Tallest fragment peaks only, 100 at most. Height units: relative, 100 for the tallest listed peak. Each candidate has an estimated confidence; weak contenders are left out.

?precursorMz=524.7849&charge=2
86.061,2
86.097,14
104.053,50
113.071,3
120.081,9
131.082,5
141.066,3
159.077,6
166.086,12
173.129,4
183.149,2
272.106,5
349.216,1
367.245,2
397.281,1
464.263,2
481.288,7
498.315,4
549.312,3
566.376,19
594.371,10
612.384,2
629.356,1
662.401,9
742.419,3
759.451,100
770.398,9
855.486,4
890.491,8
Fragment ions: y1 +F = 166.09; y4 +RNI = 549.31; y5 +L = 662.40; y6 +P = 759.45; y7 +M = 890.49; b2 +GT = 159.08; b7 = 770.40; y6-17 = 742.42; b2-18 = 141.07; b3-18 = 272.11; a2 = 131.08; int(PLR) = 367.25; int(PLRN) = 481.29; int(PLRNI) = 594.37; L/I immonium = 86.10; M immonium = 104.05; F immonium = 120.08
Rank 1: GTMPLRNIF (confident)
Modified residues: none
Theoretical neutral mass: 1047.5535 Da
Matched intensity: 85%
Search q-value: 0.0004
Protein match: Very-long-chain enoyl-CoA reductase (TECR, Q9NZ01)
Location: 154-162
Neutral mass: 1047.555 Da

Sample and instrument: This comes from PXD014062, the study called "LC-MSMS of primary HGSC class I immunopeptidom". organism=Homo sapiens. Sample conditions: material: ovarian tumor tissue; clinical group: high-grade serous ovarian carcinoma; extract: MHC class I immunoprecipitated peptides (W6/32). No protease was added before measurement. The spectra were recorded on Q Exactive HF.